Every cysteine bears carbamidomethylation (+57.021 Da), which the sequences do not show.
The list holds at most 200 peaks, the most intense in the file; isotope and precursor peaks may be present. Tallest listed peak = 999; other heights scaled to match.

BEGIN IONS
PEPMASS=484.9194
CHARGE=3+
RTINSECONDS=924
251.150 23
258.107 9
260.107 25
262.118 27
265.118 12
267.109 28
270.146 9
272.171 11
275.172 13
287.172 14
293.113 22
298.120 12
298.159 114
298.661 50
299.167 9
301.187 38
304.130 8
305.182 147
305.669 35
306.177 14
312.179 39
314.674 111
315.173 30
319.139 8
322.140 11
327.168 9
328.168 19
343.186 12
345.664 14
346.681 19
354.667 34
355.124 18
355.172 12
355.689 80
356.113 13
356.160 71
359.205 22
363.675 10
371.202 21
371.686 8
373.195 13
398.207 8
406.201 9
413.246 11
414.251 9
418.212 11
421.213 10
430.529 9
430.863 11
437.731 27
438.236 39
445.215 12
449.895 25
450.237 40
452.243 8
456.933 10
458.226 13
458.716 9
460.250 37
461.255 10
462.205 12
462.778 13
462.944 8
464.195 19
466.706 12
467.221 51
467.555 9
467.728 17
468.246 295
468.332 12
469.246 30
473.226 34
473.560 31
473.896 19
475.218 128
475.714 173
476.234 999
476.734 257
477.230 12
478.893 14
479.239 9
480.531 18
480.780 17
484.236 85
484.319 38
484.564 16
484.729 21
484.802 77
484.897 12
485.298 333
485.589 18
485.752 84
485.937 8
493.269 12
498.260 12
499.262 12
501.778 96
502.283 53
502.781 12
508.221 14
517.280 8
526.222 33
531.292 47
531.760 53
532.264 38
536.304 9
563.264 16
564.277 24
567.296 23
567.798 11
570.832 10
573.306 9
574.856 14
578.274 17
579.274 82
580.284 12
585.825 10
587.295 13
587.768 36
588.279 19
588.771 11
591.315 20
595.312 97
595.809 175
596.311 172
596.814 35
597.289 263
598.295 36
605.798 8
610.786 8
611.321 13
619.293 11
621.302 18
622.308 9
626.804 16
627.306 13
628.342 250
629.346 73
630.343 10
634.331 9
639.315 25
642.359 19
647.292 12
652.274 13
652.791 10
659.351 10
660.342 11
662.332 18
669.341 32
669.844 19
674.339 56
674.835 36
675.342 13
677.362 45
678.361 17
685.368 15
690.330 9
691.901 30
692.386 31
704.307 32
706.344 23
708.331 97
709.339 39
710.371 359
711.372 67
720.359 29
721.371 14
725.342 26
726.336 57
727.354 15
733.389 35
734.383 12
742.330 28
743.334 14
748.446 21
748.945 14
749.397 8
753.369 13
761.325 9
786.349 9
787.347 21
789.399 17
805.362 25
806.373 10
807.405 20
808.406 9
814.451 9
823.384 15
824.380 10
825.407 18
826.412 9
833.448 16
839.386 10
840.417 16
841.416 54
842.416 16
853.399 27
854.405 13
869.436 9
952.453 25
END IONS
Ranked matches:
  HETGTLSVPATPSR: secure
Modified residues: none | Elemental formula: C61H101N19O22 | Monoisotopic mass: 1451.7369 Da | Mass error: -0.3 ppm | Explained intensity: 20% | Bonds covered: 8 of 13 | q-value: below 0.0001 | Source protein: Iron compound ABC transporter, periplasmic iron compound-binding protein (MXAN_6000, Q1CZN8) | Taxon: Myxococcus xanthus
Peak labels: 359.205 -> y3+; 460.250 -> y4+; 531.292 -> y5+; 628.342 -> y6+; 314.674 -> y6++; 814.451 -> y8+; 267.109 -> b2+; 526.222 -> b5+; 639.315 -> b6+; 726.336 -> b7+; 363.675 -> b7++; 825.407 -> b8+; 611.321 -> y6-NH3+; 305.669 -> y6-H2O++; 710.371 -> y7-NH3+; 355.689 -> y7-NH3++; 508.221 -> b5-H2O+; 621.302 -> b6-H2O+; 708.331 -> b7-H2O+; 354.667 -> b7-H2O++; 807.405 -> b8-H2O+; 587.295 -> b12-H2O++; 479.239 -> precursor-NH3+++; 270.146 -> internal PAT; 315.173 -> y6++ isotope; 355.172 -> b7-H2O++ isotope; 461.255 -> y4+ isotope; 622.308 -> b6-H2O+ isotope; 629.346 -> y6+ isotope; 709.339 -> b7-H2O+ isotope; 711.372 -> y7-NH3+ isotope; 808.406 -> b8-H2O+ isotope; 826.412 -> b8+ isotope
Likely co-fragmented peptide: QMLEYGTK [z=2] - 260.107 -> b2+; 305.182 -> y3+; 468.246 -> y4+; 597.289 -> y5+; 841.416 -> y7+

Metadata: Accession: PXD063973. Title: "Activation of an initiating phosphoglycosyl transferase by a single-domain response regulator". Sample from Myxococcus xanthus DK 1622. Sample details: strain: DK1622 background; material: cells. Protein cleavage by trypsin. Acquisition details: instrument Orbitrap Exploris 480, fragmentation HCD.